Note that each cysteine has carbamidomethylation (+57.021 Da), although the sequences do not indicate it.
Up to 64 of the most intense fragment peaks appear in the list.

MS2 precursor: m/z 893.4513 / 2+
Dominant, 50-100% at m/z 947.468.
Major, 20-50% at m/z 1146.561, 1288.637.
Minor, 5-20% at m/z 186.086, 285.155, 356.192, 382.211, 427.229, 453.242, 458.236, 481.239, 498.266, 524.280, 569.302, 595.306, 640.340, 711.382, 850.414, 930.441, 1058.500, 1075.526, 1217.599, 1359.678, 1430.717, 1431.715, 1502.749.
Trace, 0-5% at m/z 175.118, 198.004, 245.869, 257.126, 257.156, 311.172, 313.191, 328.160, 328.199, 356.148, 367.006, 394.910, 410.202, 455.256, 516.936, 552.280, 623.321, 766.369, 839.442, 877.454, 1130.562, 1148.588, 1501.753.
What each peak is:
175.12,y1
458.24,y4
850.41,y8
947.47,y9
1075.53,y10
1146.56,y11
1217.60,y12
1288.64,y13
1359.68,y14
1430.72,y15
1501.75,y16
186.09,b2
285.16,b3
356.19,b4
427.23,b5
498.27,b6
569.30,b7
640.34,b8
711.38,b9
839.44,b10
930.44,y9-NH3
1058.50,y10-NH3
410.20,b5-NH3
481.24,b6-NH3
552.28,b7-NH3
623.32,b8-NH3
328.20,a4
1431.72,y15 13C
1502.75,y16 13C
Best hit: GQVAAAAAAQPPASHGPER
Match confidence: 0.99
Modifications: none | Monoisotopic mass: 1784.8918 Da | Error: -2.1 ppm | Share of listed intensity explained: 83% | Bond coverage: 12 of 18 | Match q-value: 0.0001 | Order taken from the database: G1-Q2, P12-H15, G16-E18

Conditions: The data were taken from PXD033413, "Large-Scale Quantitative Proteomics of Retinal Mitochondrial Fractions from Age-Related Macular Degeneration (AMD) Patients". Material from Homo sapiens was analysed. Proteolytic enzyme: trypsin. The instrument used was Orbitrap Fusion Lumos.